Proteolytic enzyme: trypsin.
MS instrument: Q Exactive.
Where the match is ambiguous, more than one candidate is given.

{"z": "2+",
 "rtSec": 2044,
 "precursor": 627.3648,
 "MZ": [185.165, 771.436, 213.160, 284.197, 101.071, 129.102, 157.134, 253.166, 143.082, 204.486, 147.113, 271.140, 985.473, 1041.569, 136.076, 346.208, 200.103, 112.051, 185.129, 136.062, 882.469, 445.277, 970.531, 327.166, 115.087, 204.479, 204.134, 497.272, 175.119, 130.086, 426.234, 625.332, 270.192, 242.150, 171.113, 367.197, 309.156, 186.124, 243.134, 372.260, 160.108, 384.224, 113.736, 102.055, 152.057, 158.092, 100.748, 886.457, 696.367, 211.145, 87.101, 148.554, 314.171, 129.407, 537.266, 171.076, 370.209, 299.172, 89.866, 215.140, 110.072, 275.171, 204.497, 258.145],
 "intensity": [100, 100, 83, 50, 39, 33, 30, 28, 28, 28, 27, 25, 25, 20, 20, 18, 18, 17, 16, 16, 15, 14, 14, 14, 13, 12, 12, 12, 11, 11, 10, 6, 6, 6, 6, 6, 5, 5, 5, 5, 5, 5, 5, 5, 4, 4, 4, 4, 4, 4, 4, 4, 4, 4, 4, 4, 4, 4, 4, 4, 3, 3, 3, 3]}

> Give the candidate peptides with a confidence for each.
IVAAQPTQVAQK (confidence 0.99)

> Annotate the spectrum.
147.11 is y1 +K | 275.17 is y2 +Q | 346.21 is y3 +A | 445.28 is y4 +V | 771.44 is y7 +PTQ | 970.53 is y9 +AQ | 1041.57 is y10 +A | 213.16 is b2 +IV | 284.20 is b3 +A | 129.10 is y1-H2O | 130.09 is y1-NH3 | 258.15 is y2-NH3 | 882.47 is y8-NH3 | 185.17 is a2 | 115.09 is int AA-CO | 143.08 is int AA | 171.11 is int VA | 200.10 is int AQ | 242.15 is int VAA | 271.14 is int AAQ | 299.17 is int QVA | 309.16 is int QPT-H2O | 327.17 is int QPT | 370.21 is int VAAQ | 426.23 is int PTQV | 497.27 is int PTQVA | 625.33 is int PTQVAQ | 101.07 is imm Q

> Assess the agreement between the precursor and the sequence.
m/z calculated: 627.3642. Resulting error: +0.9 ppm.

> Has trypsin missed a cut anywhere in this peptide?
No, none.

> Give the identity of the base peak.
The m/z 185.165 peak is a2, meaning the first 2 residues (IV), charge 1+, minus CO.